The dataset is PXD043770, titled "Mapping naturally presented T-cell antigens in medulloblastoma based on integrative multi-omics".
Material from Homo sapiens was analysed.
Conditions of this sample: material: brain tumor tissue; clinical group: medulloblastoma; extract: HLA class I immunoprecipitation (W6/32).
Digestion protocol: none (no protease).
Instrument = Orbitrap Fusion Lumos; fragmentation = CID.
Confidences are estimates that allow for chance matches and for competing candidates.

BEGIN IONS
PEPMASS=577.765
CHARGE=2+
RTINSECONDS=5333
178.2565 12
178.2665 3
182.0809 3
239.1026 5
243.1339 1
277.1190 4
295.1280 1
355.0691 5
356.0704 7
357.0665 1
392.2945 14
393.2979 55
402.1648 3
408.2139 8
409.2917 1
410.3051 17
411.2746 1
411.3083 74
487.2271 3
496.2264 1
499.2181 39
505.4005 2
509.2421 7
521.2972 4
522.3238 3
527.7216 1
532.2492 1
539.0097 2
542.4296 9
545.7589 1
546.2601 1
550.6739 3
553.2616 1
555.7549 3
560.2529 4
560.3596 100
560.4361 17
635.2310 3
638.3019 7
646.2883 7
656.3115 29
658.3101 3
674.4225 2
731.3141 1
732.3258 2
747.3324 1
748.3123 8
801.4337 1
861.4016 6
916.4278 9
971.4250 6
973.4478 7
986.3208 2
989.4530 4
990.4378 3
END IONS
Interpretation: FM[Oxidation]ITFPYGY (prob. 0.99)
PTMs: oxidation on M2
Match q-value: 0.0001
Measured neutral mass: 1153.515 Da
Stretches of unproven order: F1-I3
Interpreted peaks: 182.0809 [y1], 239.1026 [y2], 402.1648 [y3], 499.2181 [y4], 509.2421 [b4], 638.3019 [b5-H2O], 646.2883 [y5], 656.3115 [b5], 747.3324 [y6], 916.4278 [b7], 973.4478 [b8]